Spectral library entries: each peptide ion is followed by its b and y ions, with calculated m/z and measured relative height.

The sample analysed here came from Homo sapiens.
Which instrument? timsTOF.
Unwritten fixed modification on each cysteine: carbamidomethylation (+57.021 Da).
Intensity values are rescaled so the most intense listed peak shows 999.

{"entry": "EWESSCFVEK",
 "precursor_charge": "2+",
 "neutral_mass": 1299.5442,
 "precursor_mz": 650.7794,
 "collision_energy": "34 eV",
 "mz": [316.129,375.224,522.292,682.323,769.355,856.387,985.430],
 "y": [518,325,626,999,229,963,518],
 "annotation": ["b2","y3","y4","y5","y6","y7","y8"]}

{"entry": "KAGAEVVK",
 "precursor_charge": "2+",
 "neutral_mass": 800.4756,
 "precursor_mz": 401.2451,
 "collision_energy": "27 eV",
 "mz": [246.181,328.198,345.250,457.241,474.292,556.309,602.351,655.377,673.388],
 "y": [310,398,444,165,241,440,639,207,999],
 "annotation": ["y2","b4","y3","b5","y4","b6","y6","b7","y7"]}

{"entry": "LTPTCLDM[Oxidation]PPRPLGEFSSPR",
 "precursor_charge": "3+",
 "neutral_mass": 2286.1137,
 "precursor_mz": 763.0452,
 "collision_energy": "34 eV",
 "mz": [297.156,446.236,801.381,801.391,857.933,1045.469,1087.522],
 "y": [611,768,999,500,634,492,708],
 "annotation": ["y5++","y4","b7","y14++","y15++","b9","y19++"]}

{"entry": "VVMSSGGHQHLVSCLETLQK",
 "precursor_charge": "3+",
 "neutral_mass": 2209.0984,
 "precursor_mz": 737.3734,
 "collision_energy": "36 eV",
 "mz": [388.255,489.303,510.738,539.284,567.280,618.346,731.430,825.425,861.409,883.409,891.460,897.452,940.968,978.492,1006.488,1020.468,1056.022],
 "y": [250,283,351,562,432,293,331,259,327,120,423,283,346,43,999,125,293],
 "annotation": ["y3","y4","b10++","y9++","b11++","y5","y6","y14++","b16++","b9","y7","y16++","y17++","y8","y18++","b10","y19++"]}

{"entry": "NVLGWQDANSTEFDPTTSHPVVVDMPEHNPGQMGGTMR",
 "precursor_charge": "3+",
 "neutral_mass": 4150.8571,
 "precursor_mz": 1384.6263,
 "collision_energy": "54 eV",
 "mz": [327.203,384.224,464.229,570.303,652.291,698.362,771.834,780.349,829.348,884.426,1026.477,1248.095,1288.096,1314.568,1542.661,1577.705],
 "y": [410,508,347,323,173,271,999,58,676,421,473,335,404,231,139,306],
 "annotation": ["b3","b4","y4","b5","y6","b6","y14++","y7","y15++","b8","y19++","b23++","y24++","y12","y14","y29++"]}

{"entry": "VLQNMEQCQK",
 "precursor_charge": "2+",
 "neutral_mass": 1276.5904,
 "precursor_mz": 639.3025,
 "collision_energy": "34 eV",
 "mz": [341.218,435.202,455.261,563.261,586.302,692.303,823.344,843.403,937.387,1065.445,1178.529],
 "y": [128,294,353,999,342,919,726,214,214,588,128],
 "annotation": ["b3","y3","b4","y4","b5","y5","y6","b7","y7","y8","y9"]}

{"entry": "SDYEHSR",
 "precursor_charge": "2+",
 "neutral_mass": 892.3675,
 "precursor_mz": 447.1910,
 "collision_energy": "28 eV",
 "mz": [262.151,399.210,528.253,632.231,691.316,806.343],
 "y": [331,344,432,385,999,169],
 "annotation": ["y2","y3","y4","b5","y5","y6"]}

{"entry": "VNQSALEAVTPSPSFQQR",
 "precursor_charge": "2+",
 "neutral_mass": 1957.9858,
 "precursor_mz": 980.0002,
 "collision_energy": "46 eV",
 "mz": [431.236,578.305,762.389,946.474,1047.522,1146.590,1217.627,1346.670],
 "y": [885,842,400,599,799,999,928,328],
 "annotation": ["y3","y4","y6","y8","y9","y10","y11","y12"]}

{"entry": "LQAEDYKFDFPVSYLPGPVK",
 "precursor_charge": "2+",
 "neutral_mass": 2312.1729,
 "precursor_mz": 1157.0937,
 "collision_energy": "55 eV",
 "mz": [497.308,557.257,720.320,848.415,1056.609,1110.510],
 "y": [999,711,259,759,221,96],
 "annotation": ["y5","b5","b6","b7","y10","b9"]}

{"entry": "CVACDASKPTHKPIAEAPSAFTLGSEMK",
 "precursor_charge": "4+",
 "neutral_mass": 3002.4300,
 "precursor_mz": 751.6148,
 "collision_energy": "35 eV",
 "mz": [260.106,278.153,331.143,407.196,494.228,551.249,584.289,619.808,664.333,677.238,678.313,764.270,765.381,783.382,818.900,824.916,883.422,888.964,892.365,912.450,918.940,983.487,1046.501,1056.543,1070.519,1167.571,1367.651],
 "y": [957,660,508,525,432,449,796,711,271,415,601,762,703,754,533,821,660,271,618,770,999,517,432,762,415,508,517],
 "annotation": ["b2","y2","b3","y3","y4","y5","y11++","y12++","y6","b6","b12++","b7","y7","b14++","b15++","y16++","b16++","y17++","b8","y8","b17++","y9","b20++","y20++","y10","y11","y13"]}

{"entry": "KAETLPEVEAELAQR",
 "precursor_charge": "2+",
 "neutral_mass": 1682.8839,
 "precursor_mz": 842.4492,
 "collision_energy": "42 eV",
 "mz": [329.182,374.215,430.230,543.314,616.341,687.378,816.421,915.489,1141.585,1254.669],
 "y": [999,589,380,430,100,629,430,240,619,509],
 "annotation": ["b3","y3","b4","b5","y5","y6","y7","y8","y10","y11"]}

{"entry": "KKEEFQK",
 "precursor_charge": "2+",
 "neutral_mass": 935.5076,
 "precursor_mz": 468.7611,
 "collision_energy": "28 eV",
 "mz": [257.197,275.171,386.240,422.240,515.282,551.282,662.351,680.325,790.409,808.420],
 "y": [500,483,999,608,599,475,400,741,866,866],
 "annotation": ["b2","y2","b3","y3","b4","y4","b5","y5","b6","y6"]}